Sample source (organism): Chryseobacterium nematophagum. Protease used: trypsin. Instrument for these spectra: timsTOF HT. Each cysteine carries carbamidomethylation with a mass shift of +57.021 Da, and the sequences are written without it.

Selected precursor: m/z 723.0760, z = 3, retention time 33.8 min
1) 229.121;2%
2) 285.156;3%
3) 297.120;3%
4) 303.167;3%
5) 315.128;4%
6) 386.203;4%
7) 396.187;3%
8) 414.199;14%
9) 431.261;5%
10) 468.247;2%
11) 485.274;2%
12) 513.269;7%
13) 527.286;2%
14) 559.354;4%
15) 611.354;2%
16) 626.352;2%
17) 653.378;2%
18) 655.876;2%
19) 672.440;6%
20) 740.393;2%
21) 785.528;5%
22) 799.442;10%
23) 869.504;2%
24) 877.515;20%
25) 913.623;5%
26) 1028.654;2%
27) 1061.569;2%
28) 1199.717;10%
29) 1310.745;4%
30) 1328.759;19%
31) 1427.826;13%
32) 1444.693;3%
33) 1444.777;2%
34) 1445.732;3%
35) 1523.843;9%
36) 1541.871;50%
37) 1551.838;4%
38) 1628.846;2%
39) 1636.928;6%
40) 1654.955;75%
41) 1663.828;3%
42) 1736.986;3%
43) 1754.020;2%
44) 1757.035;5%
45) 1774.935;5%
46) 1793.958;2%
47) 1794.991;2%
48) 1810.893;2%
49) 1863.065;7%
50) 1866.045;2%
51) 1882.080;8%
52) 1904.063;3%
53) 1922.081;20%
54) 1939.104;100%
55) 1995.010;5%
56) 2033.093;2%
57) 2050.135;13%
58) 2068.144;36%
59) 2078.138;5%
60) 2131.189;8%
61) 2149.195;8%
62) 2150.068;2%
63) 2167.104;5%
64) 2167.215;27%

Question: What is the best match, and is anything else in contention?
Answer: VEGQVINVEGNDKILKGNLK (99%)

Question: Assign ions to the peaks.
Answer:
b2 229.121
internal GQV 285.156
internal EGQ-18 297.120
internal EGQ 315.128
a4 386.203
b4-18 396.187
b4 414.199
y4 431.261
a5 485.274
b5 513.269
y5 559.354
b6 626.352
y12-18(2+) 655.876
y6 672.440
b7 740.393
y7 785.528
y16(2+) 877.515
y8 913.623
y9 1028.654
y11 1199.717
y12-18 1310.745
y12 1328.759
y13 1427.826
y14-18 1523.843
y14 1541.871
y15-18 1636.928
y15 1654.955
y16 1754.020
y17 1882.080
y18-17 1922.081
y18 1939.104
y19-18 2050.135
y19 2068.144
parent 2167.215

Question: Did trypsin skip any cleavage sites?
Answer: 2: after K13 and K16.